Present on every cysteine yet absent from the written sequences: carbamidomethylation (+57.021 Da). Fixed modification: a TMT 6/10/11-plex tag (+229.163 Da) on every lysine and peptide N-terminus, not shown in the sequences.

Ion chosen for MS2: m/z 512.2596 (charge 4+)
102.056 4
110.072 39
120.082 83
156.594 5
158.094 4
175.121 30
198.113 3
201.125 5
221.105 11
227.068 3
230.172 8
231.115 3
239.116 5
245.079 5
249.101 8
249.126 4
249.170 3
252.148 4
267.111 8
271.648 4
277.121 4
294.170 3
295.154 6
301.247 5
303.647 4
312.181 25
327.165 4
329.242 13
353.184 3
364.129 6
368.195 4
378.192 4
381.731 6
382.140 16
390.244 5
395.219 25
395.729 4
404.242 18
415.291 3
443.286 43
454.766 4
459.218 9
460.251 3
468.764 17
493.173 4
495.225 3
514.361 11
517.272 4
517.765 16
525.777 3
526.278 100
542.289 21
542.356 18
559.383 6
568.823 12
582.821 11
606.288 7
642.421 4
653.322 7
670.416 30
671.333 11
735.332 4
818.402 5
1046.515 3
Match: VNVQHEDIFEFM[Oxidation]HR [very strong]
Modified residues: oxidation on M12 | Theoretical neutral mass: 2044.9992 Da | Backbone bonds with an ion: 13 of 13 | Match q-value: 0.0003 | From protein: UPF0237 protein Dhaf_1126 (Dhaf_1126, B8FZW2) | Residues: 86-99 | Observed mass: 2045.009 Da | Order not shown by the fragments: none
Fragment matches:
102.056 4 immonium E
110.072 39 immonium H
120.082 83 immonium F
156.594 5 y2^2+
158.094 4 y1-17
175.121 30 y1
198.113 3 unassigned
201.125 5 unassigned
221.105 11 unassigned
227.068 3 internal ED-18
230.172 8 intact tag
231.115 3 unassigned
239.116 5 internal HE-28
245.079 5 internal ED
249.101 8 internal HE-18
249.126 4 internal FE-28
249.170 3 unassigned
252.148 4 unassigned
267.111 8 internal HE
271.648 4 y4-64^2+
277.121 4 internal FE
294.170 3 y2-18
295.154 6 y2-17
301.247 5 a1
303.647 4 y4^2+
312.181 25 y2
327.165 4 unassigned
329.242 13 b1
353.184 3 unassigned
364.129 6 internal HED-18
368.195 4 unassigned
378.192 4 unassigned
381.731 6 unassigned
382.140 16 internal HED
390.244 5 unassigned
395.219 25 y3-64
395.729 4 b5-17^2+
404.242 18 b5^2+
415.291 3 a2
443.286 43 b2
454.766 4 unassigned
459.218 9 y3
460.251 3 b6-17^2+
468.764 17 b6^2+
493.173 4 unassigned
495.225 3 internal HEDI
514.361 11 a3
517.272 4 b7-18^2+
517.765 16 b7-17^2+
525.777 3 unassigned
526.278 100 b7^2+
542.289 21 y4-64
542.356 18 b3
559.383 6 unassigned
568.823 12 unassigned
582.821 11 b8^2+
606.288 7 y4
642.421 4 a4
653.322 7 unassigned
670.416 30 b4
671.333 11 y5-64
735.332 4 y5
818.402 5 y6-64
1046.515 3 y8-64

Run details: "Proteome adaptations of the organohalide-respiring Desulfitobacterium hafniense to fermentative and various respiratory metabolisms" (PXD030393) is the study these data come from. The sample was taken from Desulfitobacterium hafniense DCB-2. Recorded for this sample: strain: DCB-2; material: cells; extract: OFF-Gel peptide fraction; fraction: 05. Proteolysis was carried out with trypsin. Fragment spectra were generated by HCD and measured on Orbitrap Fusion Lumos.